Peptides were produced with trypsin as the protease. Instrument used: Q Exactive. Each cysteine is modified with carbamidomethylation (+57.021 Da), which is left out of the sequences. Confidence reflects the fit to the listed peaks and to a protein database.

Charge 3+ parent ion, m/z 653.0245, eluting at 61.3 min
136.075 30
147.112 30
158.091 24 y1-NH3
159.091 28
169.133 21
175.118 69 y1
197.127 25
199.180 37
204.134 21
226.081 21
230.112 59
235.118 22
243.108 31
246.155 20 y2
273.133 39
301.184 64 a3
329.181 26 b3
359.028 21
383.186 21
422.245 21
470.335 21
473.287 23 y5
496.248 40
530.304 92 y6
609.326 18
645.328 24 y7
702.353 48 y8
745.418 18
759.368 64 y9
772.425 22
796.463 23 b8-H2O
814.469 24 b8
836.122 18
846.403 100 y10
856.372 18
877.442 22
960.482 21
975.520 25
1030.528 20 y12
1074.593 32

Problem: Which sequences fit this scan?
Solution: {"AKELGLTTIALSGGN[+0.9840]GGAVAR": 0.99}

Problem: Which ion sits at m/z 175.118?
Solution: You are looking at y1 at m/z 175.118, which corresponds to the last residue (R), charge 1+.

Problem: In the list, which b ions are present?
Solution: b3 and b8.

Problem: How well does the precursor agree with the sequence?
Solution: The calculated m/z equals 653.0286; accordingly, the error equals -6.3 ppm.

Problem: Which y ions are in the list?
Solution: y1, y2, y5, y6, y7, y8, y9, y10 and y12.